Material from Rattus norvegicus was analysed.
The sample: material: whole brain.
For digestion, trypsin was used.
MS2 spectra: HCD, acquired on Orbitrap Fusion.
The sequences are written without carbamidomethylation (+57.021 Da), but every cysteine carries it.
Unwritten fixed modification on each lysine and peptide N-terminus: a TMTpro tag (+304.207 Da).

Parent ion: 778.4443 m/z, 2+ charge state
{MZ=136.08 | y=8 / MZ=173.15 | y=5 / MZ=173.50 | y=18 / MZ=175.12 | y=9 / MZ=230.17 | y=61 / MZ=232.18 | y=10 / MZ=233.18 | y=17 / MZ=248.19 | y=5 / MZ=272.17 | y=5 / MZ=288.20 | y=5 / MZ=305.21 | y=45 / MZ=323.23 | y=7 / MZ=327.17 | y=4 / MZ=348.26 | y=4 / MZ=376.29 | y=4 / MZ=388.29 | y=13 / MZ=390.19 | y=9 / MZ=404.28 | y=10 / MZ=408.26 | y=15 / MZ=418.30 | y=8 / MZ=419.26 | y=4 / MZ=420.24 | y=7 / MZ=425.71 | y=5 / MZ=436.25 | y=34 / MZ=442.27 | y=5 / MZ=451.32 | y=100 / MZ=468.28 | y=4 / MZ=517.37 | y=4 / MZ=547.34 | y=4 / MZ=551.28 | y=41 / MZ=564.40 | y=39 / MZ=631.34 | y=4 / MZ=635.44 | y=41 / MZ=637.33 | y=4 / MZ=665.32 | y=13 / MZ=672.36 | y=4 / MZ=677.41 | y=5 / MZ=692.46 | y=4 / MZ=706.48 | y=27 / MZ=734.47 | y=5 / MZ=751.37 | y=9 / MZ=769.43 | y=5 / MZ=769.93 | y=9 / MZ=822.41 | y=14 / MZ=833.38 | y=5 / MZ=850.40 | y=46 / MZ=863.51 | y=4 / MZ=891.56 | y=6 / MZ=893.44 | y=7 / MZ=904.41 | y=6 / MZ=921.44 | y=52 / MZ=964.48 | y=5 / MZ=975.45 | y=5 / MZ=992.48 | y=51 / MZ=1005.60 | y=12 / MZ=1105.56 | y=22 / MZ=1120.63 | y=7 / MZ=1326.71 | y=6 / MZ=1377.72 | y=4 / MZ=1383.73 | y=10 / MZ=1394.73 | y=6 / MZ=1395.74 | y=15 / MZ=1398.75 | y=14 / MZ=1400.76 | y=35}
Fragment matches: [(305.21, "cleaved tag"), (408.26, "a1"), (436.25, "b1"), (451.32, "y1"), (551.28, "b2"), (564.40, "y2"), (635.44, "y3"), (637.33, "a3"), (665.32, "b3"), (706.48, "y4"), (769.43, "prec-H2O^2"), (769.93, "prec-NH3^2"), (822.41, "a5"), (833.38, "b5-NH3"), (850.40, "b5"), (891.56, "y6"), (893.44, "a6"), (904.41, "b6-NH3"), (921.44, "b6"), (964.48, "a7"), (975.45, "b7-NH3"), (992.48, "b7"), (1005.60, "y7"), (1105.56, "b8"), (1120.63, "y8")]
Proposed peptide: MDNNAAAIK
Match probability: 99%
Other contenders: -
Modifications: only the fixed ones
Formula: C54[13C]14H116N14[15N]4O20S
Theoretical neutral mass: 1554.8685 Da
Precursor mass error: +3.6 ppm
Intensity explained: 63%
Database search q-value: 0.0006
Precursor neutral mass: 1554.874 Da